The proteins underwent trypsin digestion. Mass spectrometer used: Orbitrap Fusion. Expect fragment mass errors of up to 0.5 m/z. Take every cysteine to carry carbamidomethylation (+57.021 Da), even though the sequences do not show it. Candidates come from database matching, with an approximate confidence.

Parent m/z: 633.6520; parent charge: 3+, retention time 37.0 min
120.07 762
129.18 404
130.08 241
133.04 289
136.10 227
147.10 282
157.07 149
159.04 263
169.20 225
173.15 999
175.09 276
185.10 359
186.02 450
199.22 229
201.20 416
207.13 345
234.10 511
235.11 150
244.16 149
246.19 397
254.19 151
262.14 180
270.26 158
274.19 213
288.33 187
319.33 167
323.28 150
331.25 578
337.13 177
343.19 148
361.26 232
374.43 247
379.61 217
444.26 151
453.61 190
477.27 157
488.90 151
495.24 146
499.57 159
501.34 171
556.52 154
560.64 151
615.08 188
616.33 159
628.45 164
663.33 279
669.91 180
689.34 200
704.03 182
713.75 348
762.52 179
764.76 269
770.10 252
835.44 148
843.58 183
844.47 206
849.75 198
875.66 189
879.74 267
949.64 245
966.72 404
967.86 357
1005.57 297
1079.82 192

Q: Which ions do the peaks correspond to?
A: [(147.10, "y(1) +K"), (234.10, "y(2) +S"), (331.25, "y(3) +P"), (444.26, "y(4) +I"), (501.34, "y(5) +G"), (556.52, "y(10)++"), (669.91, "y(12)++ +IN"), (713.75, "y(13)++ +S"), (770.10, "y(14)++ +I"), (201.20, "b(2) +SI"), (361.26, "b(3) +C"), (129.18, "y(1)-H2O"), (343.19, "b(3)-H2O"), (173.15, "a(2)")]

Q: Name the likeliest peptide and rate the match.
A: SICISINDVVCHGIPSK
How sure: secure, 99%

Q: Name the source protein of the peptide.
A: Methionine aminopeptidase (map, P57324), residues 68 to 84.

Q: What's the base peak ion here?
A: m/z 173.15 is identified as a(2), representing the first 2 residues (SI), charge 1+, minus CO.

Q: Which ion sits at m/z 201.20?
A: Ion b(2) is the peak at m/z 201.20: the first 2 residues (SI), charge 1+.